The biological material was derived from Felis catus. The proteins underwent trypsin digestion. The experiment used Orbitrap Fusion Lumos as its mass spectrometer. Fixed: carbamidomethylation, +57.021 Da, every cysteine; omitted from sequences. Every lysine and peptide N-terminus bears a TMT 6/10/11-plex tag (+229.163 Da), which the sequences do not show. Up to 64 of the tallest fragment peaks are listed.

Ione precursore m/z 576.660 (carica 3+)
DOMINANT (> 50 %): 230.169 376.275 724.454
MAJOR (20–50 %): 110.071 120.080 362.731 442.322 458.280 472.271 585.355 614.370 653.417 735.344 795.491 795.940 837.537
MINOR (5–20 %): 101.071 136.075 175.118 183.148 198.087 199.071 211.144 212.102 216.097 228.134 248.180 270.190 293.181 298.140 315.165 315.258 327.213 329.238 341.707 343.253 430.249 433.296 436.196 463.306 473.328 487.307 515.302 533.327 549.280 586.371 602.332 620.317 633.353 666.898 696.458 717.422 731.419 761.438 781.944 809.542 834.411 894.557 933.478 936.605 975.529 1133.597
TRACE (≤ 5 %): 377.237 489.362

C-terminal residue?
Arginine, R.

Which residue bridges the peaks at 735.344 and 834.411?
Observed 99.067, residue mass 99.068, matched to valine (V).

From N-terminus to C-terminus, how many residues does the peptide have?
13 residues.

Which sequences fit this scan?
NQLPLVVDAICTR (prob. 0.99)

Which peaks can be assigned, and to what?
y1+ 175.12
y3+ 436.20
y4+ 549.28
y5+ 620.32
y6+ 735.34
y7+ 834.41
y8+ 933.48
b2+ 472.27
b3+ 585.36
b5+ 795.49
b6+ 894.56
Q immonium 101.07
whole tag 230.17

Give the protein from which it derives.
Ankyrin repeat and FYVE domain containing 1 (ANKFY1, A0ABI7XGR6), residues 678 to 690.

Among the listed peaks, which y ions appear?
y1, y3, y4, y5, y6, y7 and y8.

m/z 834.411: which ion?
The signal at m/z 834.411 is annotated y7+: the last 7 residues (VDAICTR), charge 1+.

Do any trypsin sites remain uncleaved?
The peptide contains none.